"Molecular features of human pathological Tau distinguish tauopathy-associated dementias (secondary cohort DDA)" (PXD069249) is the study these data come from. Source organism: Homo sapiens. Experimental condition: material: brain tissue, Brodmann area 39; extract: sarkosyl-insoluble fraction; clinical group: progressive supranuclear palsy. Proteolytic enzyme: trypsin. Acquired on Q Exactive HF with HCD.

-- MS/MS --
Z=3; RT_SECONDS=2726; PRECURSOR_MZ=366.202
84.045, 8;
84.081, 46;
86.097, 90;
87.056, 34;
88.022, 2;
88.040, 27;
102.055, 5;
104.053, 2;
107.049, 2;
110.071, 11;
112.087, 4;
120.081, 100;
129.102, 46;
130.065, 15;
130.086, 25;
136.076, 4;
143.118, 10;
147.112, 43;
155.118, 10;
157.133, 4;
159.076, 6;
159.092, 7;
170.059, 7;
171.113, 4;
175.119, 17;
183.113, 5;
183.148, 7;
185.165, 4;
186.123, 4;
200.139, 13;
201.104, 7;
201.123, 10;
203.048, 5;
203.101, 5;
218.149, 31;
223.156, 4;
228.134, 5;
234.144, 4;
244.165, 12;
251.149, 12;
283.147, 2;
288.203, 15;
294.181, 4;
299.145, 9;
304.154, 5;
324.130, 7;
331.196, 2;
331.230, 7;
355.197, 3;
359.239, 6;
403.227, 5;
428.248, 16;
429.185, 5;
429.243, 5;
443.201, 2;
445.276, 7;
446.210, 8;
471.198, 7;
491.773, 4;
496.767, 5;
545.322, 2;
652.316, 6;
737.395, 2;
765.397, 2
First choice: NSRFFNIAK - 99%
Modified residues: none
Explained intensity: 61%
Bonds covered: 5 of 8
Protein's organism: Homo sapiens
Precursor neutral mass: 1095.584 Da
Stretches of unproven order: S2-F5
Fragment assignments: 84.081 = immonium K-NH3, 86.097 = immonium L/I, 87.056 = a1, 112.087 = immonium R-NH3, 120.081 = immonium F, 129.102 = y1-H2O, 130.086 = y1-NH3, 147.112 = y1, 200.139 = y2-H2O, 201.123 = y2-NH3, 218.149 = y2, 228.134 = internal-NI, 331.230 = y3, 428.248 = y4-NH3, 445.276 = y4, 491.773 = y8^2, 652.316 = b5